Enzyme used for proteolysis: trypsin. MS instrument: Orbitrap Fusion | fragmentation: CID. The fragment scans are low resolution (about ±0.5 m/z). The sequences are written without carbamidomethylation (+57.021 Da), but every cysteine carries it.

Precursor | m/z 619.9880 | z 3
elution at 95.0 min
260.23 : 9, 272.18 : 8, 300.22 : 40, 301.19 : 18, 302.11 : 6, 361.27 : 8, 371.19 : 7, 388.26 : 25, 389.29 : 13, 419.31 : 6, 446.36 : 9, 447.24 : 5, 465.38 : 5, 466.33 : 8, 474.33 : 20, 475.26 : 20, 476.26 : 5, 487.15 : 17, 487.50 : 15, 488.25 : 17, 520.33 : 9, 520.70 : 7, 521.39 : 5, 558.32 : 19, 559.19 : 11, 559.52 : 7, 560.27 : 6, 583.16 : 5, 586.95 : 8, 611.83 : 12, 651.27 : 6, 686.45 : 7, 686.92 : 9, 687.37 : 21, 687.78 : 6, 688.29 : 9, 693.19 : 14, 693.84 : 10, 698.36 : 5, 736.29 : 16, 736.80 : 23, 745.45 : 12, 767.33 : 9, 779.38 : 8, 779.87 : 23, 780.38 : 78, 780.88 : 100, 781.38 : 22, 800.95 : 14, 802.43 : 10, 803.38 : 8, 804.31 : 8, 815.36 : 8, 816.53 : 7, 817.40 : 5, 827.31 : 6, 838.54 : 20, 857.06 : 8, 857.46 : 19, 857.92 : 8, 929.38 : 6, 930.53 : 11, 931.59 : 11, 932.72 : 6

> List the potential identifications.
* LAAAFPDELGADEAVQIK (confidence 0.99)

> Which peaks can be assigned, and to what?
ion	m/z
y2	260.23
y3-NH3	371.19
y3	388.26
b5	474.33
y5	558.32
y11²⁺	586.95
y6	687.37
y13²⁺	693.19
y7	802.43
b8	815.36
y9	930.53

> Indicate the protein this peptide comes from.
hydroxymethylbilane synthase (AB1Y20_003797, A0AB34J8B4), residues 65 to 82.

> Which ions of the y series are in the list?
y2, y3, y5, y6, y7, y9, y11 and y13.